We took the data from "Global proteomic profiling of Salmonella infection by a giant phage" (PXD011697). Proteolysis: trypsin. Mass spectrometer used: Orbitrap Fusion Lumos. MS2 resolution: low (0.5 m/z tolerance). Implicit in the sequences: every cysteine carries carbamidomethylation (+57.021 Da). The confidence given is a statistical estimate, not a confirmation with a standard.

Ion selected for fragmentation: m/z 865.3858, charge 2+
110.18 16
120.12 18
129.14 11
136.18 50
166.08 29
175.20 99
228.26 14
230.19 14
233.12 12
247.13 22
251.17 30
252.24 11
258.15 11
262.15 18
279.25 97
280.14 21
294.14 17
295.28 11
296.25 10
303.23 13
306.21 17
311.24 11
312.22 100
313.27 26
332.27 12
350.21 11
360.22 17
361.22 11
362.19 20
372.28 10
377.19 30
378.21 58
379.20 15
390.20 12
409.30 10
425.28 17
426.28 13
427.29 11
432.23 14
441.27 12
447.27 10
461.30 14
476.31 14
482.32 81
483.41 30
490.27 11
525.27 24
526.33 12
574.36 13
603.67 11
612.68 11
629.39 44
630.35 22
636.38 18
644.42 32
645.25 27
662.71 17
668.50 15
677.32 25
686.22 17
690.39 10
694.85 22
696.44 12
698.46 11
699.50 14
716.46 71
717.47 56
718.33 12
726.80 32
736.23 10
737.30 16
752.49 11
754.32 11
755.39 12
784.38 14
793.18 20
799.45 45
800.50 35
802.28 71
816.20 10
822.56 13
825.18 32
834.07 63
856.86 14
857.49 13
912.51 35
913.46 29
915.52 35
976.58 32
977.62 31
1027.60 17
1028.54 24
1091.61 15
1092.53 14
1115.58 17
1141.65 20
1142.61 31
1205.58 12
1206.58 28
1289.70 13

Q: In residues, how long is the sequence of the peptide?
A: It contains 14 residues.

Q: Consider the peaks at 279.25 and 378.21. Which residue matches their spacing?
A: Between the peaks lies a gap of 98.96, matching valine (V), for which the residue mass is 99.07.

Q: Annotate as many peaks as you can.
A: 175.20 = y1 +R, 312.22 = y2 +H, 425.28 = y3 +I, 482.32 = y4 +G, 629.39 = y5 +F, 716.46 = y6 +S, 432.23 = y7^2 +M(ox), 976.58 = y8 +L, 1091.61 = y9 +D, 1205.58 = y10 +N, 726.80 = y12^2 +VM(ox), 279.25 = b2 +YD, 378.21 = b3 +V, 525.27 = b4 +M(ox), 754.32 = b6 +ND, 698.46 = y6-H2O, 360.22 = b3-H2O, 736.23 = b6-H2O, 737.30 = b6-NH3, 251.17 = a2, 350.21 = a3, 110.18 = imm(H), 120.12 = imm(F), 379.20 = b3+i, 483.41 = y4+i, 630.35 = y5+i

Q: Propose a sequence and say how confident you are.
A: YDVM(ox)NDLM(ox)SFGIHR
Confidence: 0.99

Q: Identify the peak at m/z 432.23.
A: Peak at m/z 432.23, assigned y7^2: the last 7 residues (MSFGIHR), charge 2+.

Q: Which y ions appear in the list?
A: y1, y2, y3, y4, y5, y6, y7, y8, y9, y10 and y12.

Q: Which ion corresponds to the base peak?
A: m/z 312.22 is assigned as y2, that is, the last 2 residues (HR), charge 1+.